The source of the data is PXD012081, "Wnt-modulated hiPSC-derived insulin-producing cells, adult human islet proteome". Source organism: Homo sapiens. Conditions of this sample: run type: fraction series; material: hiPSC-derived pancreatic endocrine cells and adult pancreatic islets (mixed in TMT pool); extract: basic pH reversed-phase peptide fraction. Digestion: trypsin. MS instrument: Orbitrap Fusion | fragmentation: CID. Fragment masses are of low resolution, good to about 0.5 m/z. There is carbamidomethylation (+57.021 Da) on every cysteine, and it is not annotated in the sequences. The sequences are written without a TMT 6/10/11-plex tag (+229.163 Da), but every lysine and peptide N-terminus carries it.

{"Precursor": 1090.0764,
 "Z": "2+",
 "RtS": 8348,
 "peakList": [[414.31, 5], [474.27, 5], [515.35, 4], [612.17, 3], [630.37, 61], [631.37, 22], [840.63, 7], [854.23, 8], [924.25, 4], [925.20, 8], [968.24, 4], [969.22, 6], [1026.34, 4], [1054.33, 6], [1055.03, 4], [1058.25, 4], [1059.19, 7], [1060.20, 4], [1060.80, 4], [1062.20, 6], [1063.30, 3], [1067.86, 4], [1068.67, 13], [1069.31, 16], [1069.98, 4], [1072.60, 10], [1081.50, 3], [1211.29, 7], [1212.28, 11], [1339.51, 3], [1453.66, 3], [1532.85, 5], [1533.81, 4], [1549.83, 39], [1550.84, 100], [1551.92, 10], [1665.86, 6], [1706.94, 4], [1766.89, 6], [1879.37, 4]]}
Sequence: ALTDPIQGTEYSAESLVR (highly likely)
Modifications: only the fixed ones; Chemical formula: C92[13C]4H156N23[15N]O33; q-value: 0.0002; From protein: Mucosa-associated lymphoid tissue lymphoma translocation protein 1 (MALT1, Q9UDY8); Organism: Homo sapiens; Measured neutral mass: 2178.138 Da
Fragment matches: 630.37 [b4]; 1549.83 [y14]; 631.37 [b4 iso1]; 840.63 [b6]; 1532.85 [y14-NH3]; 414.31 [b2]; 474.27 [y4]; 515.35 [b3]; 1533.81 [y14-NH3 iso1]